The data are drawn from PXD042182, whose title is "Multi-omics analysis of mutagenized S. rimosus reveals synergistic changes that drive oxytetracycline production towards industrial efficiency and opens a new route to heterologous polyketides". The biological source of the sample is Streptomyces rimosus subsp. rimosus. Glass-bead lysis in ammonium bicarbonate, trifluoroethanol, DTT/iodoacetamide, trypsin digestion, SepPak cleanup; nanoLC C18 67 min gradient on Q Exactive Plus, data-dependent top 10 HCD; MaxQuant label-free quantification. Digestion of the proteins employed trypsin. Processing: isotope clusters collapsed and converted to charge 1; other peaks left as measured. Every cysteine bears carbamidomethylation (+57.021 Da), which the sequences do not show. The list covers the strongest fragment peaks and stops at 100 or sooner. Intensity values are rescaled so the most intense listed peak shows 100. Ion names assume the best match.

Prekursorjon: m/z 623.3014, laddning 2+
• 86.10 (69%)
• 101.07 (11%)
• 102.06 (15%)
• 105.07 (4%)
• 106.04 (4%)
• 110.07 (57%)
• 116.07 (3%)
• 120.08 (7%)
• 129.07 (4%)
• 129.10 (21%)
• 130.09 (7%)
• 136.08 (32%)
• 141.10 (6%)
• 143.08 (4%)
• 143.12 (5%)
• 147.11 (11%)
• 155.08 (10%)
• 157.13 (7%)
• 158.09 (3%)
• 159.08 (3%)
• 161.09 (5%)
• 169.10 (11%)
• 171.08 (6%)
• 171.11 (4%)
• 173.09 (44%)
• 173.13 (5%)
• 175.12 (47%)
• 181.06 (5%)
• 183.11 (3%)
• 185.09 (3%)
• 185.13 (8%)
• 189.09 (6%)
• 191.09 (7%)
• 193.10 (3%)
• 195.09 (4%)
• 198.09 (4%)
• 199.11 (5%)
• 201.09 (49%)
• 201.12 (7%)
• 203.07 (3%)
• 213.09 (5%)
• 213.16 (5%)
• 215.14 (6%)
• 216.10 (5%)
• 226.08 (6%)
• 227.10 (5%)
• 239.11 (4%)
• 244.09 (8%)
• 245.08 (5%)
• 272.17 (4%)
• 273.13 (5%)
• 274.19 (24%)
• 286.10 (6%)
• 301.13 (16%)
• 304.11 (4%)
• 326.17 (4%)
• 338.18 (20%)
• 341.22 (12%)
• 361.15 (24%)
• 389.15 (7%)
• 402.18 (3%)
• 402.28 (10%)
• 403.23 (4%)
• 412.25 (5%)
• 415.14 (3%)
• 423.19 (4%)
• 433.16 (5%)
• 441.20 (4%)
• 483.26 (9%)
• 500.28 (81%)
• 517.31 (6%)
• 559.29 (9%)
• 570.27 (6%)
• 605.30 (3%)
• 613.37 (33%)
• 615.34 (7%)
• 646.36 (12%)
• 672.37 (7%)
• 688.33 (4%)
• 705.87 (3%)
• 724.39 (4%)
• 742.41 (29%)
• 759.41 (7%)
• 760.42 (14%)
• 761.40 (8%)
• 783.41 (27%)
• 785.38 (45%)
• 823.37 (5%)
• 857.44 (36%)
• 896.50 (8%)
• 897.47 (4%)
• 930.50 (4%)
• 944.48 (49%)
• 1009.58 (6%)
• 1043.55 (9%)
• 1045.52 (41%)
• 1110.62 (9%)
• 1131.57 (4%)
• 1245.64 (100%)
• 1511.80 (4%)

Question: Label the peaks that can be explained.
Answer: 175.12 -> y1 +R; 274.19 -> y2 +V; 403.23 -> y3 +E; 500.28 -> y4 +P; 613.37 -> y5 +L; 742.41 -> y6 +E; 857.44 -> y7 +D; 944.48 -> y8 +S; 1045.52 -> y9 +T; 201.09 -> b2 +AE; 158.09 -> y1-NH3; 483.26 -> y4-NH3; 173.09 -> a2; 286.10 -> TSD-H2O internal; 304.11 -> TSD internal; 326.17 -> PEV internal; 433.16 -> ETSD internal; 86.10 -> imm(L/I); 102.06 -> imm(E)

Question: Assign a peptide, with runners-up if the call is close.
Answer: AETSDELPEVR
Est. probability: 99%

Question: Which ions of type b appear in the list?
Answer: b2.

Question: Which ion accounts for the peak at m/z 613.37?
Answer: m/z 613.37 is due to y5, that is, the last 5 residues (LPEVR), charge 1+.

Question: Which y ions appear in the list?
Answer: y1, y2, y3, y4, y5, y6, y7, y8 and y9.